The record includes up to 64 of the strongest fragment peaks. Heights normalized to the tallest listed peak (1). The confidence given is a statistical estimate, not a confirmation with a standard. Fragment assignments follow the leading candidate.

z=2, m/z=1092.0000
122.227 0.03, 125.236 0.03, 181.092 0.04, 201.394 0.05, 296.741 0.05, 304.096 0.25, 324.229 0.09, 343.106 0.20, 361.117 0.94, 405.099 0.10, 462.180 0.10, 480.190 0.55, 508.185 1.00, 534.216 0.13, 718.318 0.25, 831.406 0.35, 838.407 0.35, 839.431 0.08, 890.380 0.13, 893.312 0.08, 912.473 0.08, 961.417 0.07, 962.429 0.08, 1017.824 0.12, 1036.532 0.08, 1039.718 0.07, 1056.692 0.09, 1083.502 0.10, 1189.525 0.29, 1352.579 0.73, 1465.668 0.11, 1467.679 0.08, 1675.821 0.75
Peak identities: 534.216 y4, 890.380 y7 +EQV, 961.417 y8 +A, 1189.525 y10 +VE, 1352.579 y11 +Y, 1465.668 y12 +I, 1675.821 y14 +PL, 838.407 y14++, 304.096 b2 +(+43.01)-Q(+0.98)M, 361.117 b3 +G, 508.185 b4 +F, 718.318 b6 +PL, 831.406 b7 +I, 343.106 b3-H2O, 480.190 a4, 1083.502 precursor-NH3++, 324.229 int PLI
Sequence: (+43.01)-Q(+0.98)MGFPLIYVEAEQVEDDR
Confidence: near certain, 99%
Lower-ranked matches: n/a
Chemical formula: C95H143N23O34S
Calculated mass: 2181.9889 Da
Matched intensity: 84%
Backbone bonds with an ion: 9 of 17
Protein match: Puromycin-sensitive aminopeptidase (NPEPPS, P55786)
Position in protein: 500-517
Neutral mass: 2181.985 Da
Stretches of unproven order: Q1-M2, P5-L6, V9-E10, E12-V14, E15-R18

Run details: In terms of species, the sample is from Homo sapiens. The digesting enzyme was trypsin. Precursor fragmentation: HCD.